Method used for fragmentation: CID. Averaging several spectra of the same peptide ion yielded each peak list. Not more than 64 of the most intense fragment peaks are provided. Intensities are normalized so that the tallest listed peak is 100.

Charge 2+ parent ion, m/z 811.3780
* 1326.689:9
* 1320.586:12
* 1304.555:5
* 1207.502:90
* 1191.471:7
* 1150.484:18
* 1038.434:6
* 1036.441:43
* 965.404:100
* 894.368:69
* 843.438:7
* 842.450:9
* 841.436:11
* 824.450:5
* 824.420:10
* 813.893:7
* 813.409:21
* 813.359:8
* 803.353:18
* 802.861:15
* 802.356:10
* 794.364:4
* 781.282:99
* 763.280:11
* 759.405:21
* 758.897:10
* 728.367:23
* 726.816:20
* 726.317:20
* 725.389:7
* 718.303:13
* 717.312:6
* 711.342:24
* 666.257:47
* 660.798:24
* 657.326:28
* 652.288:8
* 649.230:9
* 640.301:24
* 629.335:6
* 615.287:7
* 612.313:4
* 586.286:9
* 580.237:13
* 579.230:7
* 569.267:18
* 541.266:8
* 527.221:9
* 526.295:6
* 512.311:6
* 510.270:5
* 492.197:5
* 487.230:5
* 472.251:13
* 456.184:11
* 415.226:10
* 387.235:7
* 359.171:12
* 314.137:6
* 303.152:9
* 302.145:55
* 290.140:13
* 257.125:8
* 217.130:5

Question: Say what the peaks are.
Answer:
ion	m/z
internal-NAA	257.125
y(2)	290.140
b(3)	302.145
b(3) 13C	303.152
internal-GNAA	314.137
a(4)	387.235
b(4)	415.226
b(5)	472.251
y(4)	492.197
b(6)-NH3	569.267
y(5)	579.230
b(6)	586.286
a(7)	629.335
b(7)-NH3	640.301
y(6)-NH3	649.230
y(13)-NH3^2	652.288
b(7)	657.326
y(13)^2	660.798
y(6)	666.257
b(8)-NH3	711.342
y(14)-H2O^2	717.312
y(14)^2	726.317
y(14)^2 13C	726.816
b(8)	728.367
y(7)-H2O	763.280
y(7)	781.282
p-H2O^2	802.356
p-NH3^2	802.861
p-NH3^2 13C	803.353
b(9)-NH3	824.420
b(9)	841.436
b(9) 13C	842.450
y(8)	894.368
y(9)	965.404
y(10)	1036.441
y(11)	1150.484
y(12)	1207.502
y(13)	1320.586

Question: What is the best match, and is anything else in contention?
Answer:
1. GIMIGNAAIDSSSDDR - 0.99

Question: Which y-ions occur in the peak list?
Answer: y2, y4, y5, y6, y7, y8, y9, y10, y11, y12, y13 and y14.

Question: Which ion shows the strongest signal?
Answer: At m/z 965.404 the ion is y(9), which denotes the last 9 residues (AIDSSSDDR), charge 1+.

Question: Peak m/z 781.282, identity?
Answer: The signal at m/z 781.282 is annotated y(7): the last 7 residues (DSSSDDR), charge 1+.